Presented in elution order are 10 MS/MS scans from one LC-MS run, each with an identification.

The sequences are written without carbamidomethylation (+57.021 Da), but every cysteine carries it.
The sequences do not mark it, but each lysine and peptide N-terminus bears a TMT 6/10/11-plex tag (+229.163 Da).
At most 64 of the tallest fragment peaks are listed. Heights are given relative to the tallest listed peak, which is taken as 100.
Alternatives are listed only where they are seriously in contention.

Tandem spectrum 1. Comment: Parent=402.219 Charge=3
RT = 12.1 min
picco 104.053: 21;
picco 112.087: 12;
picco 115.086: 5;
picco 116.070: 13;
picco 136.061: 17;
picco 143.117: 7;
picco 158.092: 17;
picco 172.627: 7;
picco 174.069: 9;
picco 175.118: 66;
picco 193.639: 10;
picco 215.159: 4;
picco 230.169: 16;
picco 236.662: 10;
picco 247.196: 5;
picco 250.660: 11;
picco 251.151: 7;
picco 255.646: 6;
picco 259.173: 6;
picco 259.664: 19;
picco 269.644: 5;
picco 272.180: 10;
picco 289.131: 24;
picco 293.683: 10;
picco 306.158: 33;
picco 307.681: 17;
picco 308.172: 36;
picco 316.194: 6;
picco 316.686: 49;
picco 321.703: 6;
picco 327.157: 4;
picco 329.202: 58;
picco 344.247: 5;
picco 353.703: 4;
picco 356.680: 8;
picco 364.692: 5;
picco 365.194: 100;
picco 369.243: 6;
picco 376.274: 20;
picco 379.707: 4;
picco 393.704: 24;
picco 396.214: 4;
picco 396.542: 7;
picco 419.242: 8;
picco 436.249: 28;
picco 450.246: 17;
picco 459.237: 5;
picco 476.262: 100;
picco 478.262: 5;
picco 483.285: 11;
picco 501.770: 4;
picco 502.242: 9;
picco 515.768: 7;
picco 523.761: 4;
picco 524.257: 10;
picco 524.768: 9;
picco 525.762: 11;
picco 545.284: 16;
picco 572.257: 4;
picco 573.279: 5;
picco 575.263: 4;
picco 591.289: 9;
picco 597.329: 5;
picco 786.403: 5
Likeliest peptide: RNNN[Deamidated]GLMR
P(correct): 0.99
Theoretical neutral mass: 1203.6345 Da; Protein match: 18 kDa heat shock protein (hsp18, Q03928); Protein's organism: Clostridium acetobutylicum
Identified fragments: 104.053 imm. M, 112.087 imm. R-NH3, 158.092 y1-NH3, 175.118 y1, 193.639 b1++, 230.169 cleaved tag, 250.660 b2++, 289.131 y2-NH3, 306.158 y2, 307.681 b3++, 356.680 b4-NH3++, 365.194 b4++, 393.704 b5++, 396.214 precursor-H2O+++, 396.542 precursor-NH3+++, 419.242 y3, 450.246 b6++, 459.237 y4-NH3, 476.262 y4, 483.285 b2-NH3, 515.768 b7++, 591.289 y5, 597.329 b3-NH3, 786.403 b5

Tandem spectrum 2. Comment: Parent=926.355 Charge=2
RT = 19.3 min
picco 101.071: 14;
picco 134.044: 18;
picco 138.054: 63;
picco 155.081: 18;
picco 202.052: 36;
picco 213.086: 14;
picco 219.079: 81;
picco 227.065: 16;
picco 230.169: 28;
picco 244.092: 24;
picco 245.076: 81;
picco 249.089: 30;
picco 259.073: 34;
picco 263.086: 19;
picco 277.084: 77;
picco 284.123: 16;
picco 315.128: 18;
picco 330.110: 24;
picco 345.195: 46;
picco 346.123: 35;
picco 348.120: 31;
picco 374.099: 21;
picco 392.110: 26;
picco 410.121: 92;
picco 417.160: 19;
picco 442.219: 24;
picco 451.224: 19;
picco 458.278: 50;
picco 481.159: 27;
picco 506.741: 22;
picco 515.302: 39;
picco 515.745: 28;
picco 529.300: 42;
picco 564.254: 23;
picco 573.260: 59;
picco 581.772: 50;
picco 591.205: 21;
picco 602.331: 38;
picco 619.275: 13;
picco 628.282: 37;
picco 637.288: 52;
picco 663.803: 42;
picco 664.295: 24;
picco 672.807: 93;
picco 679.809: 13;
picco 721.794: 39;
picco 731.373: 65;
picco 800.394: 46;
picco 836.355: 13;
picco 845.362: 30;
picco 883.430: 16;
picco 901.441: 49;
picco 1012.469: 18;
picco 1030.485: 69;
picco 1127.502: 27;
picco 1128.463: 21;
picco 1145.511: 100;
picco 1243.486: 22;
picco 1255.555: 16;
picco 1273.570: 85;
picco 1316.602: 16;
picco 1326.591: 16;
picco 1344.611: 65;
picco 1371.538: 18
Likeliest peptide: DIGSES[Phospho]TEDQAM[Oxidation]ED
P(correct): 0.95
Theoretical neutral mass: 1850.6968 Da; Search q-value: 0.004; Protein match: Alpha-S1-casein (CSN1S1, P02662); Protein's organism: Bos taurus; Specificity: one end was not made by the enzyme
Identified fragments: 101.071 imm. Q, 134.044 y1, 219.079 int(AM[Oxidation]), 230.169 cleaved tag, 244.092 int(DQ), 245.076 y2-H2O, 249.089 int(M[Oxidation]E-CO), 259.073 int(M[Oxidation]E-H2O), 263.086 y2, 277.084 int(M[Oxidation]E), 315.128 int(DQA), 330.110 int(AM[Oxidation]E-H2O), 345.195 b1, 346.123 y3-CH4SO, 348.120 int(AM[Oxidation]E), 392.110 y3-H2O, 410.121 y3, 417.160 y4-CH4SO, 458.278 b2, 481.159 y4, 515.302 b3, 591.205 y5-H2O, 602.331 b4, 731.373 b5, 800.394 b6-H3PO4, 901.441 b7-H3PO4, 1030.485 b8-H3PO4, 1128.463 b8, 1145.511 b9-H3PO4, 1243.486 b9, 1273.570 b10-H3PO4, 1344.611 b11-H3PO4, 1371.538 b10

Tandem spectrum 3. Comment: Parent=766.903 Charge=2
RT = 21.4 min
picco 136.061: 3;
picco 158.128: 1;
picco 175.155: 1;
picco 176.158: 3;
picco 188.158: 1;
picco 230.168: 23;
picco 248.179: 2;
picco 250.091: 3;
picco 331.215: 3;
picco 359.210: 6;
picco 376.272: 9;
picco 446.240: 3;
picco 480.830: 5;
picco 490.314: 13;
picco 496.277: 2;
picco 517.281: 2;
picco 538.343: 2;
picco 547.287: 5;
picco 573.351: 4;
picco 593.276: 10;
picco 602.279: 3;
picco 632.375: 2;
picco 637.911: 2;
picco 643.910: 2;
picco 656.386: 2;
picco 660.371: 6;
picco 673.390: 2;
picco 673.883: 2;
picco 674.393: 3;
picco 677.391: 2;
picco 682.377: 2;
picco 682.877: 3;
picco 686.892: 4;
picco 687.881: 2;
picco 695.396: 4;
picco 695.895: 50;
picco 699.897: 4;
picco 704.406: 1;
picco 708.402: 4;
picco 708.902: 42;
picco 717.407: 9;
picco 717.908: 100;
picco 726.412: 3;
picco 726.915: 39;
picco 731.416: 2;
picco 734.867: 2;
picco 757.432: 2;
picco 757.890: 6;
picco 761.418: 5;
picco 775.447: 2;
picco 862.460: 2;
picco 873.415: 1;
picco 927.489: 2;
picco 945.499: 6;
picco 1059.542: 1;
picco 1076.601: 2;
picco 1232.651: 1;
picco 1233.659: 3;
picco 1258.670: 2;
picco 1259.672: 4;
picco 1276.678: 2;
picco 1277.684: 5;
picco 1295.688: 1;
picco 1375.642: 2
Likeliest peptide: ESTITTT[Phospho]NK
P(correct): 0.98
Theoretical neutral mass: 1531.7900 Da; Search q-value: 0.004; Protein match: Probable serine/threonine-protein kinase CA_C1728 (CA_C1728, Q97IC2); Protein's organism: Clostridium acetobutylicum; Specificity: one end was not made by the enzyme
Identified fragments: 230.168 cleaved tag, 331.215 a1, 359.210 b1, 376.272 y1, 446.240 b2, 490.314 y2, 547.287 b3, 573.351 y3-H3PO4, 632.375 a4, 660.371 b4, 674.393 y4-H3PO4, 717.908 precursor-H3PO4++, 757.890 precursor-H2O++, 761.418 b5, 775.447 y5-H3PO4, 862.460 b6, 873.415 y5, 945.499 b7-H3PO4, 1059.542 b8-H3PO4, 1076.601 y8-H3PO4

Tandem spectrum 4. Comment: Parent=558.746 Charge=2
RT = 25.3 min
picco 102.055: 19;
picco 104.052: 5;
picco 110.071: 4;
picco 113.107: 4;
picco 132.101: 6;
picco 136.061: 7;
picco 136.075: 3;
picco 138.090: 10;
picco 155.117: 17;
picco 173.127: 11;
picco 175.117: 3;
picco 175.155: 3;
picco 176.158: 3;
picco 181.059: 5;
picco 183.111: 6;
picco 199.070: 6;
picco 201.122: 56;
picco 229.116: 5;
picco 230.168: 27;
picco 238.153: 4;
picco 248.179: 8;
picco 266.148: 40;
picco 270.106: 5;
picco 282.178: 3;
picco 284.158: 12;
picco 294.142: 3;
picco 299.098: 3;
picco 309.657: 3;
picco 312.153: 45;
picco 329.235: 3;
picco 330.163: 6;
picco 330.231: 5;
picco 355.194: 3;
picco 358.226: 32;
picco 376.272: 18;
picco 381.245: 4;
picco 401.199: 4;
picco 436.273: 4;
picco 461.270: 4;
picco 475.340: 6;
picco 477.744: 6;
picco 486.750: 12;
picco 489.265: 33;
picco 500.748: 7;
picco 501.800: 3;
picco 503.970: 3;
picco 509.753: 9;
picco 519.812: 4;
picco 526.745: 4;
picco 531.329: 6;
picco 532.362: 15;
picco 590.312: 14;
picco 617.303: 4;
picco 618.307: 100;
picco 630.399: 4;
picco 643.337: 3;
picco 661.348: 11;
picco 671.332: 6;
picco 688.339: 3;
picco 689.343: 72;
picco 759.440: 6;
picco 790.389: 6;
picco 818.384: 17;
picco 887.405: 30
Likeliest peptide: QMEAES[Phospho]I
P(correct): 0.99
Theoretical neutral mass: 1115.4773 Da; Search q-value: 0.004; Protein match: Alpha-S1-casein (CSN1S1, P02662); Protein's organism: Bos taurus; Specificity: one end was not made by the enzyme
Identified fragments: 102.055 imm. E, 104.052 imm. M, 132.101 y1, 201.122 y2-H3PO4, 230.168 cleaved tag, 299.098 y2, 330.163 y3-H3PO4, 330.231 a1, 358.226 b1, 401.199 y4-H3PO4, 461.270 a2, 489.265 b2, 509.753 precursor-H3PO4++, 590.312 a3, 618.307 b3, 661.348 a4, 671.332 b4-H2O, 689.343 b4, 790.389 a5, 818.384 b5, 887.405 b6-H3PO4

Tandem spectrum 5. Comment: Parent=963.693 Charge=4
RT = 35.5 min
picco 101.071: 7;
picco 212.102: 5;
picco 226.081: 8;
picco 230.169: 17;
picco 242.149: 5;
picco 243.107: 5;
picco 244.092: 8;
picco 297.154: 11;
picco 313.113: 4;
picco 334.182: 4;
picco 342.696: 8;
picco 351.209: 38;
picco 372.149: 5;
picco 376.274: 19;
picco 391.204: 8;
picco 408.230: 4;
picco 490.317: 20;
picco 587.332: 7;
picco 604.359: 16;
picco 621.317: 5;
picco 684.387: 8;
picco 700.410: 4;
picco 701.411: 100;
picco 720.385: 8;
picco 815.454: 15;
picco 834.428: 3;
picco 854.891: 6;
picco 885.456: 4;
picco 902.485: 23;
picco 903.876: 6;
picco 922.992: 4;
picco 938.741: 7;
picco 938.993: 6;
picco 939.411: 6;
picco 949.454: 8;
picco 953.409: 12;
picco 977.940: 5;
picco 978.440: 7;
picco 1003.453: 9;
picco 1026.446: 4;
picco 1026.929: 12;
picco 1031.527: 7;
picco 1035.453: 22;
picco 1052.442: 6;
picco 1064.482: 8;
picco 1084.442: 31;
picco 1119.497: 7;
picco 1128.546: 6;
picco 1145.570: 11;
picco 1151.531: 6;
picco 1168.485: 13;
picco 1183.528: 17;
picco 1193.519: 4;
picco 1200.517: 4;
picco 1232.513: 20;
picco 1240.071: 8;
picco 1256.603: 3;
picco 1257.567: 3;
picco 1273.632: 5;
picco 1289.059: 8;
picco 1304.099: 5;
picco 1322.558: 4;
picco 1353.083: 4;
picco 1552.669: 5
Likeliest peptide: NNYVNDDEEFT[Phospho]RVM[Oxidation]DPAQIQNESNPNNK selected as M+2
P(correct): 0.99
Theoretical neutral mass: 3848.7355 Da; Protein match: Probable serine/threonine-protein kinase CA_C1728 (CA_C1728, Q97IC2); Protein's organism: Clostridium acetobutylicum
Identified fragments: 101.071 imm. Q, 212.102 int(NP), 226.081 int(NE-H2O), 230.169 cleaved tag, 242.149 int(QI), 243.107 int(QN), 244.092 int(NE), 297.154 int(PAQ), 342.696 y4-NH3++, 351.209 y4++, 372.149 int(QNE), 376.274 y1, 408.230 y5++, 490.317 y2, 587.332 y3-NH3, 604.359 y3, 621.317 b3, 684.387 y4-NH3, 701.411 y4, 720.385 b4, 815.454 y5, 834.428 b5, 854.891 b12-H3PO4++, 885.456 y6-NH3, 902.485 y6, 903.876 b12++, 949.454 b6, 953.409 b13++, 977.940 b14-H3PO4++, 978.440 b14-H3PO4++ isotope, 1026.929 b14++, 1031.527 y7, 1035.453 b15-H3PO4++, 1064.482 b7, 1084.442 b15++, 1119.497 b17-H3PO4++, 1128.546 y8-NH3, 1145.570 y8, 1168.485 b17++, 1183.528 b18-H3PO4++, 1193.519 b8, 1232.513 b18++, 1240.071 b19-H3PO4++, 1256.603 y9-NH3, 1273.632 y9, 1289.059 b19++, 1304.099 b20-H3PO4++, 1322.558 b9, 1353.083 b20++, 1552.669 b11-H3PO4

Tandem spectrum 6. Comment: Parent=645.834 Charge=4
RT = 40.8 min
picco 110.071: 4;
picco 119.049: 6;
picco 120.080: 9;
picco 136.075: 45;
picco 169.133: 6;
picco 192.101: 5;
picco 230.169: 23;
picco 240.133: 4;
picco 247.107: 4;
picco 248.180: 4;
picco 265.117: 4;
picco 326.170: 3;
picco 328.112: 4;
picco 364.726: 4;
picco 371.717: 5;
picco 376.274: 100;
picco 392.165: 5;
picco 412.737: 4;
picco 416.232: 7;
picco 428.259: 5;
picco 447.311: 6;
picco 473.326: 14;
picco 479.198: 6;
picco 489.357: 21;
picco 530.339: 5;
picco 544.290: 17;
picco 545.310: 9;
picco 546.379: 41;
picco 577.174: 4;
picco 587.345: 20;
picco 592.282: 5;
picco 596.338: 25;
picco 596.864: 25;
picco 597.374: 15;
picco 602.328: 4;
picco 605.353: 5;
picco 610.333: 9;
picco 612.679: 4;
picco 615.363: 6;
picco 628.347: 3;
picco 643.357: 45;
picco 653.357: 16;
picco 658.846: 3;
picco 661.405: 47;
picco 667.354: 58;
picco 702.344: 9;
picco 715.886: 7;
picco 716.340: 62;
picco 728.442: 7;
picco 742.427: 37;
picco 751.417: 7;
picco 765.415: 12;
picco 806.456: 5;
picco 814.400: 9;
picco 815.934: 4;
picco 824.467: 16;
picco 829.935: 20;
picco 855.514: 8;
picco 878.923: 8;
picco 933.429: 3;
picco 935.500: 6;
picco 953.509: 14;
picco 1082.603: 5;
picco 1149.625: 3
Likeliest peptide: ADAGVVISAS[Phospho]HNPVEYN[Deamidated]GIK
P(correct): 0.90
Theoretical neutral mass: 2579.3038 Da; Protein match: Phosphoglucosamine mutase (glmM, Q97LS0); Protein's organism: Clostridium acetobutylicum
Identified fragments: 110.071 imm. H, 136.075 imm. Y, 230.169 cleaved tag, 326.170 int(PVE), 376.274 y1, 412.737 y5++, 416.232 b2, 489.357 y2, 544.290 b4, 546.379 y3, 610.333 b11-H3PO4++, 615.363 a5, 643.357 b5, 661.405 y4, 667.354 b12-H3PO4++, 715.886 b13-H3PO4++, 716.340 b12++, 742.427 b6, 765.415 b14-H3PO4++, 814.400 b14++, 824.467 y5, 829.935 b15-H3PO4++, 855.514 b7, 878.923 b15++, 935.500 y6-H2O, 953.509 y6, 1082.603 b10-H3PO4, 1149.625 y8

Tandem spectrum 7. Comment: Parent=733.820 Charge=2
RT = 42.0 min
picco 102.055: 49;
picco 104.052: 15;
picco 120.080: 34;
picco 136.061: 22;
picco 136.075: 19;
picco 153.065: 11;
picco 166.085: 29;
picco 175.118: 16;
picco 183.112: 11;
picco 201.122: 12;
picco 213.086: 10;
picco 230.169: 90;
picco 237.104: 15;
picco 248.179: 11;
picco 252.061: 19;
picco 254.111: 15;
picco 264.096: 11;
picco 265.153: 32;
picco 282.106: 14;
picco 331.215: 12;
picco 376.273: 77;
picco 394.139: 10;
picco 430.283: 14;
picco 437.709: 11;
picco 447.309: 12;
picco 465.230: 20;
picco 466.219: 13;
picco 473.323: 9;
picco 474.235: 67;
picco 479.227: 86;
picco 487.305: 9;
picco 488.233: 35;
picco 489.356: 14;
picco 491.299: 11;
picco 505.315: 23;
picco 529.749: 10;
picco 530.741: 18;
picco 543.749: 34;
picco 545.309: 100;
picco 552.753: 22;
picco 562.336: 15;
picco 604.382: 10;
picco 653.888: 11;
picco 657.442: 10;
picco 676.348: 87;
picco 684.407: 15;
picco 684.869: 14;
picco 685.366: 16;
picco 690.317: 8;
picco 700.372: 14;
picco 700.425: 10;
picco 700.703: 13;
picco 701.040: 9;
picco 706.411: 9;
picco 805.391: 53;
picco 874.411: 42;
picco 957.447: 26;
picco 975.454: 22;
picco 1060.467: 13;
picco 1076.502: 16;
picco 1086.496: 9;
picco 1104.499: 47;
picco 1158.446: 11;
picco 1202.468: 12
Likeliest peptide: TVDMES[Phospho]TEVF
P(correct): 0.95
Next best: TVDMEST[Phospho]EVF (0.05)
Theoretical neutral mass: 1465.6251 Da; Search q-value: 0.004; Protein match: Alpha-S2-casein (CSN1S2, P02663); Protein's organism: Bos taurus; Specificity: one end was not made by the enzyme
Identified fragments for the leading candidate: 102.055 imm. E, 104.052 imm. M, 120.080 imm. F, 166.085 y1, 230.169 cleaved tag, 265.153 y2, 331.215 b1, 430.283 b2, 545.309 b3, 676.348 b4, 805.391 b5, 874.411 b6-H3PO4, 975.454 b7-H3PO4, 1104.499 b8-H3PO4, 1202.468 b8

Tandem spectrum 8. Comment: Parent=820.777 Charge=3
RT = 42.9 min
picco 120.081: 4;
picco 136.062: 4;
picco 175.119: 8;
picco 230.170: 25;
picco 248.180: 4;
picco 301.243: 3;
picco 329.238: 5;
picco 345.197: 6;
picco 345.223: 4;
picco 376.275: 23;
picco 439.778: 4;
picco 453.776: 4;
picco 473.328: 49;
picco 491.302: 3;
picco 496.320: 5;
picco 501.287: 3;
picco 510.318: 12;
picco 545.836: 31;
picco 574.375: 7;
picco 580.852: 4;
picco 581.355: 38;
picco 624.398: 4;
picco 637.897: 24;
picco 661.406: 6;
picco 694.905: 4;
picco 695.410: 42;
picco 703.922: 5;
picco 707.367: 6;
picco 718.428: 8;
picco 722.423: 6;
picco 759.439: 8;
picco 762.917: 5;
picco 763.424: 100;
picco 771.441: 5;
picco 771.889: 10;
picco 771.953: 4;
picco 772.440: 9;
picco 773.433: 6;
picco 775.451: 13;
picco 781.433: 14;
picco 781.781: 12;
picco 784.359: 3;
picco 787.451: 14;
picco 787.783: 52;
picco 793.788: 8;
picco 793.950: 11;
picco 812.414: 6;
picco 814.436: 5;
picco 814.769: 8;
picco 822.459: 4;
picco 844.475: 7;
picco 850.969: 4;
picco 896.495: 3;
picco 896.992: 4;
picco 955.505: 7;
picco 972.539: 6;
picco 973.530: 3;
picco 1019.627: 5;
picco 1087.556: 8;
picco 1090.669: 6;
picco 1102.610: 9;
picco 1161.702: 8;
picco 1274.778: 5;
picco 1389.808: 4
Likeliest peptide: DKGFIAALDQS[Phospho]GGSTPK selected as M+1
P(correct): 0.99
Theoretical neutral mass: 2458.3077 Da; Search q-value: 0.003; Protein match: Fructose-bisphosphate aldolase class 1 (fda, Q97TN4); Protein's organism: Clostridium acetobutylicum
Identified fragments: 120.081 imm. F, 230.170 cleaved tag, 345.197 b1, 376.275 y1, 453.776 b4++, 473.328 y2, 510.318 b5++, 545.836 b6++, 574.375 y3, 581.355 b7++, 637.897 b8++, 661.406 y4, 695.410 b9++, 718.428 y5, 759.439 b10++, 775.451 y6, 787.783 precursor-H3PO4+++, 793.950 b11-H3PO4++, 814.436 precursor-H2O+++, 814.769 precursor-NH3+++, 822.459 b12-H3PO4++, 844.475 y7-H3PO4, 850.969 b13-H3PO4++, 972.539 y8-H3PO4, 1019.627 b5, 1087.556 y9-H3PO4, 1090.669 b6, 1161.702 b7, 1274.778 b8, 1389.808 b9

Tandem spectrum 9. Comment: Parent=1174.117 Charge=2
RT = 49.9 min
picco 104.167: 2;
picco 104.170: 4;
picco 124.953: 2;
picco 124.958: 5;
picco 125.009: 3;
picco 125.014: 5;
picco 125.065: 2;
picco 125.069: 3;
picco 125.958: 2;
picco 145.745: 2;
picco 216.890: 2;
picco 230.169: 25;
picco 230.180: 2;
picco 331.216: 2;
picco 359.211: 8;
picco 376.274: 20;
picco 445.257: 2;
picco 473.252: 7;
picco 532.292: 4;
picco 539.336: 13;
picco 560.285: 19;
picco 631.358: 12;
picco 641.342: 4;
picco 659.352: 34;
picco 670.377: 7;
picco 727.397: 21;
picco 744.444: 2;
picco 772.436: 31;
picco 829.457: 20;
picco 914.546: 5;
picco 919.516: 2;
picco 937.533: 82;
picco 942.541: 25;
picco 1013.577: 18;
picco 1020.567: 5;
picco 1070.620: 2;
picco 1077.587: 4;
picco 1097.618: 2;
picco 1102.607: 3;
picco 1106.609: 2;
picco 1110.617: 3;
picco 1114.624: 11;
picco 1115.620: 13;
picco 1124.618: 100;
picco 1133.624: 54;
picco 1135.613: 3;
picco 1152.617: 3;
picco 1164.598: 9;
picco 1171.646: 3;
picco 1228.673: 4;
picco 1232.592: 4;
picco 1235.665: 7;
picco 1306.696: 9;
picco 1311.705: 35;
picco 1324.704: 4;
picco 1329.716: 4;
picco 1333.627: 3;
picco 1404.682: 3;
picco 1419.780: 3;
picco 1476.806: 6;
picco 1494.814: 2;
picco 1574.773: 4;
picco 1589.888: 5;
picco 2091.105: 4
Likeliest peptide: ENSVLGLATGGT[Phospho]PLGMYK selected as M+1
P(correct): 0.99
Theoretical neutral mass: 2345.2108 Da; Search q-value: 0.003; Protein match: Glucosamine-6-phosphate deaminase (nagB, Q97MK9); Protein's organism: Clostridium acetobutylicum
Identified fragments: 230.169 cleaved tag, 331.216 a1, 359.211 b1, 376.274 y1, 445.257 a2, 473.252 b2, 532.292 a3, 539.336 y2, 560.285 b3, 631.358 a4, 641.342 b4-H2O, 659.352 b4, 670.377 y3, 727.397 y4, 744.444 a5, 772.436 b5, 829.457 b6, 914.546 a7, 937.533 y6, 942.541 b7, 1013.577 b8, 1020.567 y7-H3PO4, 1077.587 y8-H3PO4, 1114.624 b9, 1115.620 b9 isotope, 1124.618 precursor-H3PO4++, 1164.598 precursor-H2O++, 1171.646 b10, 1228.673 b11, 1232.592 y9, 1235.665 y10-H3PO4, 1306.696 y11-H3PO4, 1311.705 b12-H3PO4, 1333.627 y10, 1404.682 y11, 1419.780 y12-H3PO4, 1476.806 y13-H3PO4, 1574.773 y13, 1589.888 y14-H3PO4

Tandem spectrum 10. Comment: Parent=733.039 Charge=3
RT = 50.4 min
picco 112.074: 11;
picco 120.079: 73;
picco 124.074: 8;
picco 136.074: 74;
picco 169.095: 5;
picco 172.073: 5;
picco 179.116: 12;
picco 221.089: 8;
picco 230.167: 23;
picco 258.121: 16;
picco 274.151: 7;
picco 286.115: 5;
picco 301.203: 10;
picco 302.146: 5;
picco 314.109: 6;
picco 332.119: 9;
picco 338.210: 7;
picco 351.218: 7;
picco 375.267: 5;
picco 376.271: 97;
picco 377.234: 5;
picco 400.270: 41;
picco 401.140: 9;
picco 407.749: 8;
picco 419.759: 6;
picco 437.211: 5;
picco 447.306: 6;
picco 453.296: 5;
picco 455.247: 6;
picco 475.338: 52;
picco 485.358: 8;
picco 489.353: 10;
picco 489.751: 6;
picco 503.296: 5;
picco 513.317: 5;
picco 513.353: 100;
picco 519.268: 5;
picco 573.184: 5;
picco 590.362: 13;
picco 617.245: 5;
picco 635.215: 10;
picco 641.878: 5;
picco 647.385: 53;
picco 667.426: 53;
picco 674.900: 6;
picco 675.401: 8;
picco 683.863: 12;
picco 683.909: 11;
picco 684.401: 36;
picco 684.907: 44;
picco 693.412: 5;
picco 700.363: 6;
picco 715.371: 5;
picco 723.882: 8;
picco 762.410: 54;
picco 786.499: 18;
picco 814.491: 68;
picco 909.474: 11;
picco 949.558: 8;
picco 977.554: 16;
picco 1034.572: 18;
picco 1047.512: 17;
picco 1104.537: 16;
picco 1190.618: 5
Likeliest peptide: AVIPGFYGS[Phospho]SFN[Deamidated]GDVK
P(correct): 0.90
Theoretical neutral mass: 2196.0910 Da; Protein match: Aspartokinase (CA_C0278, Q97MC0); Protein's organism: Clostridium acetobutylicum
Identified fragments: 120.079 imm. F, 136.074 imm. Y, 221.089 int(YG), 230.167 cleaved tag, 301.203 b1, 302.146 int(PGF), 376.271 y1, 400.270 b2, 455.247 y6++, 475.338 y2, 485.358 a3, 489.751 y7-H2O++, 513.353 b3, 590.362 y3, 647.385 y4, 667.426 b5, 700.363 precursor-H3PO4+++, 762.410 y5, 786.499 a6, 814.491 b6, 909.474 y6, 949.558 a7, 977.554 b7, 1034.572 b8, 1190.618 b10-H3PO4

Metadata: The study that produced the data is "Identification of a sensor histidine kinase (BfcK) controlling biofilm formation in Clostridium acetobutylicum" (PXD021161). Organism(s): Clostridium acetobutylicum. Conditions of this sample: medium: P2 fermentation medium. Digestion protease: trypsin. Measured on Q Exactive (HCD).